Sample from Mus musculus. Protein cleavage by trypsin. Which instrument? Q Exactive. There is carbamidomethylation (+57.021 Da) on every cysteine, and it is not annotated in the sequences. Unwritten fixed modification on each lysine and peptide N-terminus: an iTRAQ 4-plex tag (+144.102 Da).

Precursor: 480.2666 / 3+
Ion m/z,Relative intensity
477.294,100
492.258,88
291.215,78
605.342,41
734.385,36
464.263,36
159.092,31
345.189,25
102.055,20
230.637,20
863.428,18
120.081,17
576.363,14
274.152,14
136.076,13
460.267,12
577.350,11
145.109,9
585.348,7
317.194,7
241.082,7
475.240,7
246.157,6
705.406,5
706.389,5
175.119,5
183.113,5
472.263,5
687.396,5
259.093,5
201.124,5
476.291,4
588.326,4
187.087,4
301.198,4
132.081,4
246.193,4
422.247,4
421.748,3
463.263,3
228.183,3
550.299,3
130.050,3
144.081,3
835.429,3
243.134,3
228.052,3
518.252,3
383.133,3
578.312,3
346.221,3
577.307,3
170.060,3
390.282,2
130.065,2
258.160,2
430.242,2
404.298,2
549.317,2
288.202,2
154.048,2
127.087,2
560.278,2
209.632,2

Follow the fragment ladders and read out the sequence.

Neutral mass 1437.778 Da (precursor m/z 480.2666, 3+).

Starting from water plus a proton (19.018), the y series reads from the C-terminus:
y1 291.215: +272.197 = K(+144.10)
y2 477.294: +186.079 = W
y3 576.363: +99.069 = V
y4 705.406: +129.043 = E
Last y ion to whole peptide (MH+): 733.38 = an unread stretch

b series read N-terminus first; origin at a proton (1.007):
b1 274.152: +273.145 = E with the terminal +144.10
b2 345.189: +71.037 = A
b3 492.258: +147.069 = F
b4 605.342: +113.084 = L/I
b5 734.385: +129.043 = E
b6 863.428: +129.043 = E
Step from the final b ion to the whole peptide (MH+ - H2O): 557.35 = an unread stretch

This spectrum was matched to EAFLEEVWK, which has a computed mass of 1437.775 Da. Caveat: nothing in these steps tells L from I.

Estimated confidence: firm
Peaks accounted for: 102.055 = immonium E, 120.081 = immonium F, 145.109 = cleaved tag, 159.092 = immonium W, 230.637 = y2-17^2, 241.082 = int EE-18, 243.134 = int LE, 246.157 = a1, 259.093 = int EE, 274.152 = b1, 291.215 = y1, 317.194 = a2, 345.189 = b2, 460.267 = y2-17, 464.263 = a3, 477.294 = y2, 492.258 = b3, 576.363 = y3, 577.350 = a4, 605.342 = b4, 687.396 = y4-18, 705.406 = y4, 706.389 = a5, 734.385 = b5, 835.429 = a6, 863.428 = b6